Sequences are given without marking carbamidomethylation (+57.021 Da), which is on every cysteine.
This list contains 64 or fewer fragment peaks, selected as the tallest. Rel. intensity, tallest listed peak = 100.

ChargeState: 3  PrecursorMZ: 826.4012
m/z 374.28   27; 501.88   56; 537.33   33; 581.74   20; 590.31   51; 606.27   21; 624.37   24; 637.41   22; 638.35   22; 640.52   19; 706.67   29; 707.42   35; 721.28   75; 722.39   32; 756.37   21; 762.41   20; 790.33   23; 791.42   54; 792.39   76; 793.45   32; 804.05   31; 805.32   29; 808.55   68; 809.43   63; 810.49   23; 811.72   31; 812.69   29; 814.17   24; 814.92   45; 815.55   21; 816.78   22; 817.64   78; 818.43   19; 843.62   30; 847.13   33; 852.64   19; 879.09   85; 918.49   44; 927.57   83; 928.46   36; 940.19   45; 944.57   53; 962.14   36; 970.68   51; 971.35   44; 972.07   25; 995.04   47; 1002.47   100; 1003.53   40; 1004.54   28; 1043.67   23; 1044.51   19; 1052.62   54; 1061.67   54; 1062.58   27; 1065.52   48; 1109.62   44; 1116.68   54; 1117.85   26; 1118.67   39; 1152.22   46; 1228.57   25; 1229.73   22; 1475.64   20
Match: LFLYSPSSGLYSCPLAMTDGAAR [99%]
Chemical formula: C110H169N27O34S2
Monoisotopic mass: 2476.1767 Da
Error: +2.1 ppm
Backbone bonds with an ion: 12 of 22
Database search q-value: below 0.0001
Neutral mass: 2476.182 Da
What each peak is: 1002.47 [y10]; 879.09 [b16^2+ or y17^2+]; 927.57 [y18^2+]; 792.39 [y8]; 721.28 [y7]; 501.88 [y10^2+]; 1116.68 [b21^2+]; 1052.62 [y20^2+ or b19^2+]; 944.57 [b17^2+]; 590.31 [y6]; 1065.52 [b10]; 995.04 [b18^2+]; 1152.22 [b22^2+]; 971.35 [y19^2+]; 1003.53 [y10 isotope]; 537.33 [b4]; 793.45 [y8 isotope]; 722.39 [y7 isotope]; 843.62 [b15^2+]; 706.67 [y13^2+]; 374.28 [y4 or b3]; 1228.57 [b11]; 624.37 [b5]; 790.33 [b7-18]; 1043.67 [b19-18^2+ or y20-18^2+]; 1229.73 [b11 isotope]; 1475.64 [b13]; 581.74 [y11^2+]

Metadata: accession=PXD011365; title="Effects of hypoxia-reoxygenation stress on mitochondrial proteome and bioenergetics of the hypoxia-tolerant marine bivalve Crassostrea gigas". Species sampled: Magallana gigas. Digestion enzyme: trypsin. The fragment scans are low resolution (about ±0.5 m/z).